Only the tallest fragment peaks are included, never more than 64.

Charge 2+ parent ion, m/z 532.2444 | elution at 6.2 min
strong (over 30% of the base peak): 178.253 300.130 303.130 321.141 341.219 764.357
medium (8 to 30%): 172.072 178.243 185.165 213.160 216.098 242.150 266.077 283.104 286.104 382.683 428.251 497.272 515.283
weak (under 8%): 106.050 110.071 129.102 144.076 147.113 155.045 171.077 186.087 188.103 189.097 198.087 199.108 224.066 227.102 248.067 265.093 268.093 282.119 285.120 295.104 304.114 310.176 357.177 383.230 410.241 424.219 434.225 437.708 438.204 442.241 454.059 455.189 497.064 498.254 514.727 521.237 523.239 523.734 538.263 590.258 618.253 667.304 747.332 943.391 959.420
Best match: NGQPENNYK, probability 99%
Mods: none
Mass error: +1.1 ppm
Intensity explained: 36%
Neutral mass: 1062.474 Da
Specificity: one end was not made by the enzyme
Order not shown by the fragments: N1-G2
Fragment matches:
129.102 y1-H2O
144.076 a2
147.113 y1
155.045 b2-NH3
172.072 b2
282.119 b3-H2O
283.104 b3-NH3
300.130 b3
310.176 y2
382.683 y6^2
424.219 y3
437.708 y7-H2O^2
455.189 int(PENN)
521.237 y4-NH3
523.239 prec-H2O^2
523.734 prec-NH3^2
538.263 y4
618.253 int(PENNY)
667.304 y5
747.332 y6-NH3
764.357 y6

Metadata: The sample originates from Homo sapiens. The sample: material: blood plasma IgG; clinical group: healthy control. Digestion of the proteins employed trypsin. Instrument and fragmentation method: Orbitrap Fusion Lumos, HCD.